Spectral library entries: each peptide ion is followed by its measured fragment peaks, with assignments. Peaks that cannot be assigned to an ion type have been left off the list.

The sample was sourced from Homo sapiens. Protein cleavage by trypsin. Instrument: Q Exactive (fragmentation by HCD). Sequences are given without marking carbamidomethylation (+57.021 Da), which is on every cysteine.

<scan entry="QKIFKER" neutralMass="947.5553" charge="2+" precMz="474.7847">
<x>101.071 101.107 102.055 112.087 120.081 157.108 158.092 175.119 239.150 240.134 257.160 258.144 276.170 287.134 304.161 346.707 352.234 353.218 370.244 402.241 410.755 415.228 432.255 465.778 466.272 499.301 500.286 518.296 562.297 579.323 628.382 675.381 692.406 756.438 757.425 820.500</x>
<intensity>3 2 2 3 2 1 2 27 42 36 2 1 4 1 11 3 4 15 5 1 5 3 27 67 66 1 4 1 5 81 1 6 100 2 2 6</intensity>
<ion>"a1" "immonium K" "immonium E" "immonium R-17" "immonium F" "y1-18" "y1-17" "y1" "b2-18" "b2-17" "b2" "KE internal" "FK internal" "y2-17" "y2" "y5^2" "b3-18" "b3-17" "b3" "y6-17^2" "y6^2" "y3-17" "y3" "p-18^2" "p-17^2" "b4-18" "b4-17" "IFKE internal" "y4-17" "y4" "b5-17" "y5-17" "y5" "b6-18" "b6-17" "y6"</ion>
</scan>
Chance of being right: 99%